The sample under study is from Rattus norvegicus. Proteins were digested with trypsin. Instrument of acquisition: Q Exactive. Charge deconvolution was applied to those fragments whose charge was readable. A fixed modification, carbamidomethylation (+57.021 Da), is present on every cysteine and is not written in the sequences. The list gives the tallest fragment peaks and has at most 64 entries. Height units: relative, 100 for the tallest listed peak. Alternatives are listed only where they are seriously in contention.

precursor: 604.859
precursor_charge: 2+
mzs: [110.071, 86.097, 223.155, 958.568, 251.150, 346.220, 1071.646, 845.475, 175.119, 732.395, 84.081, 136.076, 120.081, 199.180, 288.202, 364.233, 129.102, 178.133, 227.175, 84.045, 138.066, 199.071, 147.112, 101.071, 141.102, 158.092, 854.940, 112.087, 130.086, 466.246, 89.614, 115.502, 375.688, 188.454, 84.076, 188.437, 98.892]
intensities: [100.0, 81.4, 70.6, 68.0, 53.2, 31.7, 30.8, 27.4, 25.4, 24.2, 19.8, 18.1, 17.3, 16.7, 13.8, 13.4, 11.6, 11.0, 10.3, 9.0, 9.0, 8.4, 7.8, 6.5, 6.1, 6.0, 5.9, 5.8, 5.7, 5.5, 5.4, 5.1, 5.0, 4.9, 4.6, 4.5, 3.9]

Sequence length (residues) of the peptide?
10 residues.

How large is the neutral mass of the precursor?
1207.703 Da; that is (m/z − 1.00728) times 2.

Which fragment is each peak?
175.119 y1 | 288.202 y2 | 732.395 y6 | 845.475 y7 | 958.568 y8 | 1071.646 y9 | 251.150 b2 | 364.233 b3 | 158.092 y1-NH3 | 346.220 b3-H2O | 223.155 a2 | 199.180 internal-LL-CO | 227.175 internal-LL | 84.045 Imm-Q-NH3 | 86.097 Imm-L/I | 101.071 Imm-Q | 110.071 Imm-H | 112.087 Imm-R-NH3

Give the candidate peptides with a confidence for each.
* HLLISQQTLR (very strong)

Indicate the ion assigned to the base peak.
m/z 110.071 is due to Imm-H, that is, the immonium ion of histidine.

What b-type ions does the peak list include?
b2 and b3.